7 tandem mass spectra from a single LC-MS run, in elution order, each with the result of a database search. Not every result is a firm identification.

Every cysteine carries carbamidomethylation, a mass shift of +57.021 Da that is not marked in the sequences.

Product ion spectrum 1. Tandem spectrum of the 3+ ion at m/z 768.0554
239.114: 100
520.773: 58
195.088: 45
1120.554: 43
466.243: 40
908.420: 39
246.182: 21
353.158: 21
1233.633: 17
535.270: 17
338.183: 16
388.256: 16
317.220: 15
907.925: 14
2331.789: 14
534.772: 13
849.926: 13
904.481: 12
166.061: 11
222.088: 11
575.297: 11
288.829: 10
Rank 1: THNLHIQSHISENSSEVAAVK with an M+1 precursor - 0.95
Modifications: none
Calculated monoisotopic mass: 2300.1509 Da
Protein: Guanine deaminase (GDA, A0ABI7ZYE9)
Precursor neutral mass: 2301.144 Da (M+1 peak)
Order not shown by the fragments: T1-H2, H5-H9, S11-E12, N13-E16, V20-K21
Explained peaks:
ion	m/z
b2	239.114
y2	246.182
y3	317.220
internal SHI	338.183
b3	353.158
y4	388.256
b4	466.243
b9(2+)	534.772
b9(2+) M+1	535.270
y9	904.481
b16(2+)	907.925
b16(2+) M+1	908.420
y11	1120.554
y12	1233.633

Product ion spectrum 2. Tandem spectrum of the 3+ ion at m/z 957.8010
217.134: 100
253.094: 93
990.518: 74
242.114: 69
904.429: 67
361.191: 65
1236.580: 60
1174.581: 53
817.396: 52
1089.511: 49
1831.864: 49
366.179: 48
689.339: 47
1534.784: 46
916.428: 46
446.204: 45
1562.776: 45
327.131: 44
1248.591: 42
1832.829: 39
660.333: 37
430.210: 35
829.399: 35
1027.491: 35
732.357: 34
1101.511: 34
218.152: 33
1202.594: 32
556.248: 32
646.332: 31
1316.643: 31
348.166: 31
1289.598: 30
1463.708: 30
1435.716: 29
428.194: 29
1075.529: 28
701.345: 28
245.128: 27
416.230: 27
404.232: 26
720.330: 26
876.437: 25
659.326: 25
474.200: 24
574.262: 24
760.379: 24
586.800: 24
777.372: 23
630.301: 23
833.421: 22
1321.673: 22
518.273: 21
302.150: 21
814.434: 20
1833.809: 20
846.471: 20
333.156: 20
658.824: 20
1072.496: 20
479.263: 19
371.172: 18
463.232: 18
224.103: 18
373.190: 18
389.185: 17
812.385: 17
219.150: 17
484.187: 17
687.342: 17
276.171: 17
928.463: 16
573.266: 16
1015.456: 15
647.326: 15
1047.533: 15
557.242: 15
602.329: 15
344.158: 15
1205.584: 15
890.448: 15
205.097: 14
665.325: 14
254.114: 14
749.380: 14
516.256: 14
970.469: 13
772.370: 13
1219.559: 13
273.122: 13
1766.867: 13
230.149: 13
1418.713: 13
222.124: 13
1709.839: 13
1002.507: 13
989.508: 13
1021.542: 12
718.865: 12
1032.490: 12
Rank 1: HDIIGEFKVPMNTVDFGHITEEWR with an M+1 precursor - 0.98
Modifications: none
Calculated monoisotopic mass: 2869.3857 Da
Precursor neutral mass: 2870.381 Da (M+1 peak)
Order not shown by the fragments: H1-D2, G5-E6, K8-V9, P10-V14, T20-R24
Explained peaks:
ion	m/z
b2	253.094
b3-H2O	348.166
b3	366.179
b4	479.263
b5-H2O	518.273
b6-H2O	647.326
b6	665.325
y5	720.330
b7	812.385
y6	833.421
y15(2+)	916.428
y7	970.469
b9-H2O	1021.542
y8	1027.491
y9	1174.581
y10	1289.598
y15	1831.864

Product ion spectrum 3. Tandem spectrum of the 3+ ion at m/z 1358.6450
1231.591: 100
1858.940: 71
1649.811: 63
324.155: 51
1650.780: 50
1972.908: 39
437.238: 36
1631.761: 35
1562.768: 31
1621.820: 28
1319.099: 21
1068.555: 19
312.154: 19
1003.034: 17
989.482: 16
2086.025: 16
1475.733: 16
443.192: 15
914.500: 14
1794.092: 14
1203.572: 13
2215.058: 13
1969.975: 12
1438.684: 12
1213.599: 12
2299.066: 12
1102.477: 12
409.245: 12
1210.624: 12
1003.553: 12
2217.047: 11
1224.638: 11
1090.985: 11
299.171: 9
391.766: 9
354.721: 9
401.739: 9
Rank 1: ADDAFEALRIEPFSSPPELPDVMKPQDSGSSANEQAVQ with an M+1 precursor - 0.35; or ADDAFEALRIEPFSSPPELPDVMKPQDSGSSAN(+0.98)EQAVQ - 0.10; or ADDAFEALRIEPFSSPPELPDVMKPQDSGSSANEQAVQ(+0.98) - 0.05
The 1 Da shift has two readings: isotope or deamidation.
Precursor neutral mass: 4072.913 Da (M+1 peak)
Explained peaks, taking the likeliest candidate:
ion	m/z
internal ANEQ	443.192
b9	989.482
y23-H2O(2+)	1203.572
b11-H2O	1213.599
b11	1231.591
b13	1475.733
b14	1562.768
b15-H2O	1631.761
b15	1649.811
b18	1972.908
b19	2086.025

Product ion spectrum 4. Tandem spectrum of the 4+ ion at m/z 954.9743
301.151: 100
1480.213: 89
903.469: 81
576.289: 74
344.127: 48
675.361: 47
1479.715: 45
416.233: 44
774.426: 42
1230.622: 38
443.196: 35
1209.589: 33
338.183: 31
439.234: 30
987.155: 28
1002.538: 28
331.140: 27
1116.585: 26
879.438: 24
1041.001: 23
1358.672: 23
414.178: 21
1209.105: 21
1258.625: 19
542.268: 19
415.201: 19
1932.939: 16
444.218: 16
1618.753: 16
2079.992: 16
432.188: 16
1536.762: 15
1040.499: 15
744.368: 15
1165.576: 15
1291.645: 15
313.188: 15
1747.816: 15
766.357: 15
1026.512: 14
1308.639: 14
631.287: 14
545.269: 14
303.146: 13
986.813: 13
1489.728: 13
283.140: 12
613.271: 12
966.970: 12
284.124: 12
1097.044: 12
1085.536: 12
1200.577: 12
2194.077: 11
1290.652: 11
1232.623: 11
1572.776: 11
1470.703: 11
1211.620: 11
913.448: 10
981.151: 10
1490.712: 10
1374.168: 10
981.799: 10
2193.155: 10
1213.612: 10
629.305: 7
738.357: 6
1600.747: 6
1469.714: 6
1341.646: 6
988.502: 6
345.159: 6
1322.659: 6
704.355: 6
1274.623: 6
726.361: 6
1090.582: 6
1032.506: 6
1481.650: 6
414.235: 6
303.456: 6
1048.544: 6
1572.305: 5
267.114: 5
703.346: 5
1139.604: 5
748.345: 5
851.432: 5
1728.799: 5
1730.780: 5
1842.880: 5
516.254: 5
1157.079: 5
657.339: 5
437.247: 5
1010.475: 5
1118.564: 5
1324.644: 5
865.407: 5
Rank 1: ISGWTQALPDMVVSHLFGKEEMQNNVEVVHTYR with an M+2 precursor - 0.99
Modifications: none
Calculated monoisotopic mass: 3813.8607 Da
Protein: N-myc downstream-regulated gene 1 protein (NDRG1, A0ABI7WEZ7)
Precursor neutral mass: 3815.868 Da (M+2 peak)
Order not shown by the fragments: I1-W4, Q6-A7, P9-M11, G18-K19, Y32-R33
Explained peaks:
ion	m/z
internal TQA-H2O	283.140
internal TQA	301.151
internal QAL	313.188
internal SGW	331.140
y2	338.183
internal PDM	344.127
internal GWT	345.159
internal TQAL	414.235
a4	416.233
internal SGWT	432.188
y3	439.234
internal PDMV	443.196
b4	444.218
internal PDMVV	542.268
b5	545.269
y4	576.289
y5-H2O	657.339
y5	675.361
b7-H2O	726.361
b7	744.368
y6	774.426
y14-H2O(2+)	865.407
y7	903.469
y16(2+)	966.970
y25(3+)	986.813
y25(3+) M+1	987.155
y8	1002.538
y17(2+)	1040.499
y17(2+) M+1	1041.001
y18(2+)	1097.044
y9	1116.585
y19-NH3(2+)	1157.079
y19(2+)	1165.576
b11	1200.577
y20(2+)	1209.105
y10-NH3	1213.612
y10	1230.622
y21(2+)	1258.625
y11-NH3	1341.646
y11	1358.672
y25-H2O(2+)	1470.703
y25(2+)	1479.715
y25(2+) M+1	1480.213
y12	1489.728
y13-H2O	1600.747
y13	1618.753
y14-NH3	1730.780
y14	1747.816
y32-NH3(2+)	1842.880
y16	1932.939
y17	2079.992

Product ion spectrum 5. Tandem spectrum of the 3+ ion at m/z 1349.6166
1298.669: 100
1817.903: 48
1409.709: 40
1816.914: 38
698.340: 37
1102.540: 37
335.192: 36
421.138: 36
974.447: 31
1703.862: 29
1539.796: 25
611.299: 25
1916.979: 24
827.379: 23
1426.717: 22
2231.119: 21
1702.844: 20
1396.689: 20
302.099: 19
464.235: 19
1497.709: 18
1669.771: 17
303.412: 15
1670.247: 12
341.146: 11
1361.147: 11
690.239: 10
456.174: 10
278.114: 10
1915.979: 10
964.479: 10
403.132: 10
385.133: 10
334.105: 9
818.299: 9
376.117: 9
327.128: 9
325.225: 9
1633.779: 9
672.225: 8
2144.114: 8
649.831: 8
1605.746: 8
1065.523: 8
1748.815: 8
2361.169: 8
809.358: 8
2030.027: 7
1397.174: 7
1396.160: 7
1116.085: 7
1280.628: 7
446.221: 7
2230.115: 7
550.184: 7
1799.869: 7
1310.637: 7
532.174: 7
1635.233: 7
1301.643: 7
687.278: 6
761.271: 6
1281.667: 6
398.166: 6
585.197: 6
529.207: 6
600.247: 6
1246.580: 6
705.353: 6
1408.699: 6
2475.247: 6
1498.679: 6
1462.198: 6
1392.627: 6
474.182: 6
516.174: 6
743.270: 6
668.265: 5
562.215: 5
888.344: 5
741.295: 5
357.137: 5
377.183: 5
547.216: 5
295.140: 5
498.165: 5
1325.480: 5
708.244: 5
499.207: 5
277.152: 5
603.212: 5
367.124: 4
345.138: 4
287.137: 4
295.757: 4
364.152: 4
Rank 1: SSMDEGTAGSEAMATEEMSN(+0.98)LVNYIQPVKFESFETSK with an M+1 precursor - 0.55; or SSMDEGTAGSEAMATEEMSNLVN(+0.98)YIQPVKFESFETSK with an M+1 precursor - 0.35
Protein: 1-phosphatidylinositol 4,5-bisphosphate phosphodiesterase (PLCB1, A0ABI7X739)
Precursor neutral mass: 4045.828 Da (M+1 peak)
Explained peaks, taking the likeliest candidate:
ion	m/z
internal YI	277.152
a3	278.114
internal GTAG	287.137
internal DEG	302.099
internal PVK	325.225
internal SMD	334.105
y3	335.192
internal AGSE	345.138
internal FES	364.152
internal MDE	376.117
internal VNY	377.183
b4-H2O	403.132
b4	421.138
y4-H2O	446.221
y4	464.235
b5-H2O	532.174
b5	550.184
y5	611.299
y11(2+)	649.831
b7-H2O	690.239
y6	698.340
y12-NH3(2+)	705.353
b7	708.244
b8-H2O	761.271
y7-H2O	809.358
b9-H2O	818.299
y7	827.379
y8	974.447
y9	1102.540
y19(2+)	1116.085
y11-H2O	1280.628
y11	1298.669
y22-H2O(2+)	1301.643
y22(2+)	1310.637
b14	1325.480
y23(2+)	1361.147
y24(2+)	1396.689
y12-H2O	1408.699
y12-NH3	1409.709
y12	1426.717
y25(2+)	1462.198
y26(2+)	1497.709
y13	1539.796
y28(2+)	1605.746
y30(2+)	1669.771
y14	1702.844
y14 M+1	1703.862
y32(2+)	1748.815
y15-NH3	1799.869
y15	1816.914
y15 M+1	1817.903
y16	1915.979
y16 M+1	1916.979
y18	2144.114
y19	2231.119

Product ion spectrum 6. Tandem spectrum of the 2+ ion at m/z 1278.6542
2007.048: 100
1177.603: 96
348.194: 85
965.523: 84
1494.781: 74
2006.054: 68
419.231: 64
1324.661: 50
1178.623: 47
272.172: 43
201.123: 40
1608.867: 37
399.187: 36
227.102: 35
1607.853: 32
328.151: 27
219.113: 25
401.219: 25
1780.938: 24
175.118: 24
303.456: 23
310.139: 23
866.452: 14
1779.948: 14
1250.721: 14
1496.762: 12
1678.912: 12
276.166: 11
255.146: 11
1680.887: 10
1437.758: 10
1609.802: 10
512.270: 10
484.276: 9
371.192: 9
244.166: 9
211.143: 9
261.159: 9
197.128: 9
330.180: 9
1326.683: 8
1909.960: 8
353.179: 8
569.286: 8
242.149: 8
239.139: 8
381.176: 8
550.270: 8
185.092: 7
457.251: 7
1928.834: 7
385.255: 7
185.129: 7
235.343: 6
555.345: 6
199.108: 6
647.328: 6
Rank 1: SLFAMPETAIGLFPDVGGGYFLPR with an M+1 precursor - 0.99
Modifications: none
Calculated monoisotopic mass: 2554.2930 Da
Protein: 3-hydroxyisobutyryl-CoA hydrolase (HIBCH, A0ABI7ZCK7)
Precursor neutral mass: 2555.294 Da (M+1 peak)
Order not shown by the fragments: S1-L2, P14-D15, G17-F21
Explained peaks:
ion	m/z
y1	175.118
internal AI	185.129
internal PE-CO	199.108
b2	201.123
internal LP	211.143
internal FA	219.113
internal PE	227.102
internal AIG	242.149
y2-NH3	255.146
internal LF	261.159
y2	272.172
internal PET-H2O	310.139
internal PET	328.151
b3-H2O	330.180
b3	348.194
y3	385.255
internal PETA	399.187
b4-H2O	401.219
b4	419.231
internal PETAI	512.270
b5	550.270
b6	647.328
y8	866.452
y9	965.523
y11	1177.603
y12	1324.661
y13	1437.758
y14	1494.781
y15	1607.853
y15 M+1	1608.867
y16	1678.912
y17	1779.948
y17 M+1	1780.938
y19	2006.054
y19 M+1	2007.048

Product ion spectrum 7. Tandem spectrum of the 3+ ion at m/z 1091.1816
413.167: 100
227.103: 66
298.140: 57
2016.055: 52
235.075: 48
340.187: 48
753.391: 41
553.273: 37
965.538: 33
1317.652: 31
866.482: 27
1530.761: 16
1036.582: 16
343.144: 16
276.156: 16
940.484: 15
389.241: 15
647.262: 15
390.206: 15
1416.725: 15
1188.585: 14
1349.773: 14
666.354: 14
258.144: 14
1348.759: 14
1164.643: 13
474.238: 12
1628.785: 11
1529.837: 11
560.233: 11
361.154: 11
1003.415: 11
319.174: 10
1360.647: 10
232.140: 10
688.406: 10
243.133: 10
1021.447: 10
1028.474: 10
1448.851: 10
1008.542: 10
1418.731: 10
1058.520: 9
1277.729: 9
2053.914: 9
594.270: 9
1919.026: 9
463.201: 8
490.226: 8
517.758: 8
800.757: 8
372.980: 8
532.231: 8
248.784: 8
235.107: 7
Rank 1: SM(+15.99)PEADFSSWTPLEFLVETFHDWIIEK with an M+1 precursor - 0.90
Modifications: oxidation on M2
Calculated monoisotopic mass: 3269.5267 Da
Protein: Dihydropteridine reductase (QDPR, A0ABI7Z0V0)
Precursor neutral mass: 3270.523 Da (M+1 peak)
Order not shown by the fragments: S1-M2, P3-T11, L13-L16, E18-F20, H21-D22, W23-I24, E26-K27
Explained peaks:
ion	m/z
b2	235.075
y2-H2O	258.144
y2	276.156
internal PEA	298.140
internal PLE	340.187
internal SSW-H2O	343.144
internal SSW	361.154
y3	389.241
internal LEF	390.206
internal PEAD	413.167
internal PEADF	560.233
y5	688.406
y7	940.484
y16(2+)	1008.542
y10	1317.652
y11	1416.725
y15	1919.026
y16	2016.055

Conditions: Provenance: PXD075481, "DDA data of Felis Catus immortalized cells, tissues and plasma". Organism: Felis catus. Experimental condition: material: brain tissue; health: healthy. Proteins were digested with trypsin. Instrument: Q Exactive HF (fragmentation by HCD).